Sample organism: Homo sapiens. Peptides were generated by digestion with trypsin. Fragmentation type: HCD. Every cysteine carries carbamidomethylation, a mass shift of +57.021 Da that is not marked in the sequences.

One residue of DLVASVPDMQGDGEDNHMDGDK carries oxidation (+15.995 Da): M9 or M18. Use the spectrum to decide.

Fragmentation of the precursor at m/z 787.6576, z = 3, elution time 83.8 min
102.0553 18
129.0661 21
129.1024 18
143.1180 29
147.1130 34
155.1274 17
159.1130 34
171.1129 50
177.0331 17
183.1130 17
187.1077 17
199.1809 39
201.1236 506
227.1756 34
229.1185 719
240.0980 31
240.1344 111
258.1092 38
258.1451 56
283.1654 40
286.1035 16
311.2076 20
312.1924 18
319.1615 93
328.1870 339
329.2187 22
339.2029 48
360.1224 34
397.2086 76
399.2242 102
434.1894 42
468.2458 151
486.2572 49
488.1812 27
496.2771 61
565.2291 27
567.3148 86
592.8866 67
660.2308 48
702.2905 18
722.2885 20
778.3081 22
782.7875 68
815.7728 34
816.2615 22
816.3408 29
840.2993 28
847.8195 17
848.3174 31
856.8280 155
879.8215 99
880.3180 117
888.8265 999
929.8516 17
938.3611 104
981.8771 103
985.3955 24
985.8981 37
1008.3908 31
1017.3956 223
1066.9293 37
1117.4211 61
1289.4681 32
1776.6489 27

Agreement with y5 at 565.2291, y10 at 1117.4211 and y12 at 1289.4681 is found for M9 but not for M18. Modification site M9, peptide DLVASVPDM[Oxidation]QGDGEDNHMDGDK.

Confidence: very strong
Assignments: y16^2+ at 888.8265, b2 at 229.1185, a2 at 201.1236, b3 at 328.1870, y19^2+ at 1017.3956, y16-CH4SO^2+ at 856.8280, b5-H2O at 468.2458, y16-NH3^2+ at 880.3180, internal-VAS-H2O at 240.1344, y17^2+ at 938.3611, y18^2+ at 981.8771, b4 at 399.2242, y16-H2O^2+ at 879.8215, y3 at 319.1615, b6-H2O at 567.3148, y14^2+ at 782.7875, y10 at 1117.4211, internal-VAS at 258.1451, internal-VA at 171.1129, b5 at 486.2572, internal-PDM[Oxidation]QGD at 660.2308, y4 at 434.1894, y20^2+ at 1066.9293, y19-CH4SO^2+ iso1 at 985.8981, internal-PDM[Oxidation] at 360.1224, y1 at 147.1130, internal-SV-CO at 159.1130, y12 at 1289.4681, y19-H2O^2+ at 1008.3908, internal-VA-CO at 143.1180, y15^2+ at 840.2993, y5 at 565.2291, y16 at 1776.6489, internal-PDM[Oxidation]Q at 488.1812, y19-CH4SO^2+ at 985.3955, y6 at 702.2905, imm E at 102.0553, y1-H2O at 129.1024, internal-SV at 187.1077, y17-NH3^2+ at 929.8516